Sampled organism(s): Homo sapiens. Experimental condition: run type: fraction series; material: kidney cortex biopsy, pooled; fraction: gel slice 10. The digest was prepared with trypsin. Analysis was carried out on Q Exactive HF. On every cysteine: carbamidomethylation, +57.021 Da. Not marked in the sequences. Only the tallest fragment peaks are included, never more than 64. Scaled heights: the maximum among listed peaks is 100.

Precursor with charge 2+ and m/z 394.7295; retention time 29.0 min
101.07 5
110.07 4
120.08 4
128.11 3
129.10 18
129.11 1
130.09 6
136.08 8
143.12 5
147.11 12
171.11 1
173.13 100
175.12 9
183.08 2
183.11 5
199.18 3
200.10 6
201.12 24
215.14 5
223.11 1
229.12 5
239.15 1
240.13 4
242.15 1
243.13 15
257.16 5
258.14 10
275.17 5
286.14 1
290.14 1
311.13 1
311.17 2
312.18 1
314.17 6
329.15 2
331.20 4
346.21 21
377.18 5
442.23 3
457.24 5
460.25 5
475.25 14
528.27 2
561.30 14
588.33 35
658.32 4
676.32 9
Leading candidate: SLLEAQK
Estimated confidence: 0.98
Modified residues: none
Formula: C34H61N9O12
Calculated monoisotopic mass: 787.4440 Da
Precursor neutral mass: 787.444 Da
Assigned peaks: 173.13 (a2), 588.33 (y5), 201.12 (b2), 346.21 (y3), 129.10 (y1-H2O), 243.13 (internal-LE), 475.25 (y4), 147.11 (y1), 258.14 (y2-NH3), 200.10 (internal-AQ), 314.17 (internal-LEA), 130.09 (y1-NH3), 183.11 (b2-H2O), 257.16 (y2-H2O), 457.24 (y4-H2O), 275.17 (y2), 215.14 (internal-LE-CO), 101.07 (imm(Q)), 442.23 (internal-LEAQ), 329.15 (internal-EAQ), 311.13 (internal-EAQ-H2O)